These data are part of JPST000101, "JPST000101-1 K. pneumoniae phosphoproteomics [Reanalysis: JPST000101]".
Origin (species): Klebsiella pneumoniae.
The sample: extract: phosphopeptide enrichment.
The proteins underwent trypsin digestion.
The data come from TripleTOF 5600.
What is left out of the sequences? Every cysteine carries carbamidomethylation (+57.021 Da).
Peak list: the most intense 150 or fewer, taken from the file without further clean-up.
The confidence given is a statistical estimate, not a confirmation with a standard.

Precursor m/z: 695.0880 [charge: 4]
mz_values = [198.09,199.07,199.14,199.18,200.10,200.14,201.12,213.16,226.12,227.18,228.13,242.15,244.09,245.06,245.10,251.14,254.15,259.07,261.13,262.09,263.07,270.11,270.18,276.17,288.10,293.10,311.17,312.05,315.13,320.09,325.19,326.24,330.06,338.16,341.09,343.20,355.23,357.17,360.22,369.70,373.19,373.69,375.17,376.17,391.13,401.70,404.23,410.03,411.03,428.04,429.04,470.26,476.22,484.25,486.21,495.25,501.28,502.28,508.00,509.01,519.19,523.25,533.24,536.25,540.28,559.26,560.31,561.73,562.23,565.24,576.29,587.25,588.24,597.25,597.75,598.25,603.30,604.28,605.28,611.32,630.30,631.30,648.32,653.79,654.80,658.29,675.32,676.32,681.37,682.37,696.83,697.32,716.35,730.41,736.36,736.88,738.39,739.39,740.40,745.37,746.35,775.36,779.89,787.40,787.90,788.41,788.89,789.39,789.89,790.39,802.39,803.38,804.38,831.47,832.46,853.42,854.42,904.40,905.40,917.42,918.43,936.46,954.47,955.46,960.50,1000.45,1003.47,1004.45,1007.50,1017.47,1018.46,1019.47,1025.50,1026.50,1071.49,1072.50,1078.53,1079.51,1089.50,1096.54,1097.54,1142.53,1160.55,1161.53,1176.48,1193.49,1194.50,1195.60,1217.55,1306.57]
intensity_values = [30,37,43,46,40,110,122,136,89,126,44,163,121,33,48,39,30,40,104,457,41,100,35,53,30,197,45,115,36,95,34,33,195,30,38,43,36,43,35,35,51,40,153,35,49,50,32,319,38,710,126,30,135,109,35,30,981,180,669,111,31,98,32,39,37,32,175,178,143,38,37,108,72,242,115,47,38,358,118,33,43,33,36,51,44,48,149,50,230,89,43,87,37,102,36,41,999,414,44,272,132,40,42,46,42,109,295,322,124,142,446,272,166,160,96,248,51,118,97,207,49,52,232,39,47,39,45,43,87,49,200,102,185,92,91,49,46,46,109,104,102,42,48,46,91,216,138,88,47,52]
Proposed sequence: DDIMVKKNDCSVLYGFGPLFSTDR
Assignment confidence: 90%
Mods: only the fixed ones; Formula: C122H189N31O39S2; Monoisotopic mass: 2776.3200 Da; Error: +1.0 ppm; Explained intensity: 13%; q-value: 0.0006; Organism: Klebsiella pneumoniae; Measured neutral mass: 2776.323 Da; Stretches of unproven order: D1-N8, D9-C10, V12-L13, G15-P18, L19-R24
Annotated peaks:
mz,ion
369.70,y6^2+
373.19,y3-H2O
630.30,y11^2+
653.79,b11^2+
738.39,y6
739.39,y6 M+1
740.40,y6 M+2
779.89,y14^2+
917.42,y16^2+
1078.53,y10-H2O
1079.51,y10-NH3
1096.54,y10
1097.54,y10 M+1
1306.57,b11